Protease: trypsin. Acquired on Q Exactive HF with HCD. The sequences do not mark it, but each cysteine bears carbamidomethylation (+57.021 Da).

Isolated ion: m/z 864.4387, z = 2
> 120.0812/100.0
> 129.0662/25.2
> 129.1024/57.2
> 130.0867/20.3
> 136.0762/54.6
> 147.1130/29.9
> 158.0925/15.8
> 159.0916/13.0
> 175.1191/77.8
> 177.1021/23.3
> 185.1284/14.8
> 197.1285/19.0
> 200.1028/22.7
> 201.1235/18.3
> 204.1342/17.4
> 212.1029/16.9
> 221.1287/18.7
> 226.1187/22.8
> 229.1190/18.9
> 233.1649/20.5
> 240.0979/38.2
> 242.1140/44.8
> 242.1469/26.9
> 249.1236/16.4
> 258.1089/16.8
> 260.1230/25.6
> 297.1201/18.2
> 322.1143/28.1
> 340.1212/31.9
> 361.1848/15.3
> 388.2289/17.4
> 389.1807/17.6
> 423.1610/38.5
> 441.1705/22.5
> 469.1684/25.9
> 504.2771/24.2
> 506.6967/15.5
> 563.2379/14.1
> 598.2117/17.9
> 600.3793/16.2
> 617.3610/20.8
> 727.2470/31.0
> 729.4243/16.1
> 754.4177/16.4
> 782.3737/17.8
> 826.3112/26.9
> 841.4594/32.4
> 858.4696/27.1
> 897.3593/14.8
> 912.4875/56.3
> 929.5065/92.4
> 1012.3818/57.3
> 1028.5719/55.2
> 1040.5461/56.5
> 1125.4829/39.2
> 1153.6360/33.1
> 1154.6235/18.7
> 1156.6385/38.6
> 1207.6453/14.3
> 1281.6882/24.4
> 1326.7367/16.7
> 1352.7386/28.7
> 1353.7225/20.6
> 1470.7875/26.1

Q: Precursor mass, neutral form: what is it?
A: It is 1726.863 Da, since (m/z − 1.00728) × 2 gives that value.

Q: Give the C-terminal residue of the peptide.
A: Arginine [R].

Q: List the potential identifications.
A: EQGSGLQVAEELVAAAR
Chance of being right: 99%

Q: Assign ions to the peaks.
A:
y9 929.5065
y1 175.1191
y9-NH3 912.4875
y10 1028.5719
y11 1156.6385
b2-H2O 240.0979
y8 858.4696
y15 1470.7875
b5-H2O 441.1705
b3-H2O 297.1201
b8-NH3 782.3737
y4 388.2289
b2 258.1089
y13 1326.7367
y6 600.3793
y7 729.4243
y1-NH3 158.0925

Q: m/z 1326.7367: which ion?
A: mz=1326.7367; ion=y13; description=the last 13 residues (GLQVAEELVAAAR), charge 1+